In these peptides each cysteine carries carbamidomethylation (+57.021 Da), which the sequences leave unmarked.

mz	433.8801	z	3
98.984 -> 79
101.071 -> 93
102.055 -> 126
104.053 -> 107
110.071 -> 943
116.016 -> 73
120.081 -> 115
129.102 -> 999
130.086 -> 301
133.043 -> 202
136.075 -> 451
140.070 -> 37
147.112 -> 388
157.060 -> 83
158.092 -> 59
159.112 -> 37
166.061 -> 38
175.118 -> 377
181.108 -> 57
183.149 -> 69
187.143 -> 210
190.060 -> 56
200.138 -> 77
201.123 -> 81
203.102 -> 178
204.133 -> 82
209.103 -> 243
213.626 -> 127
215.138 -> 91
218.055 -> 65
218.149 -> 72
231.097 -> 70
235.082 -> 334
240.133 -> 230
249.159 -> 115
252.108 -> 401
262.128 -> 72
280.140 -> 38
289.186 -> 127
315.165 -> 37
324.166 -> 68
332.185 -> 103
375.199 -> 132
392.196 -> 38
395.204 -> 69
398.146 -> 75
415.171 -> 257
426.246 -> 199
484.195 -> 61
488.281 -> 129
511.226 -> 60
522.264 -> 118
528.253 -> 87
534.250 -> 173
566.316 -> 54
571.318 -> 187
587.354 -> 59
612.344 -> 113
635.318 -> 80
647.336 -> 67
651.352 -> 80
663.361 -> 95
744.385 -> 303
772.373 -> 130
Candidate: NHYLCSVHAAK
Est. probability: 0.50
Other possibilities: NHYICSVHAAK (confidence 0.50)
Ion assignments, assuming the first:
y1-18 129.102
imm. H 110.071
imm. Y 136.075
b2 252.108
y1 147.112
b2-17 235.082
y1-17 130.086
b3 415.171
int. HA 209.103
imm. C(cam) 133.043
y4 426.246
y7 772.373
y3 289.186
y4^2 213.626
y6 612.344
b4 528.253
y2-17 201.123
y2-18 200.138
b3-17 398.146
y2 218.149
int. SVHA 395.204
int. SVH 324.166
int. CSVH 484.195
b4-17 511.226
int. HA-28 181.108
int. HAA 280.140

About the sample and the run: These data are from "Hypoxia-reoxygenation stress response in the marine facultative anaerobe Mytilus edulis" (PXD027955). The biological material was derived from Mytilus edulis. The proteins had been digested by trypsin. Acquired on Q Exactive.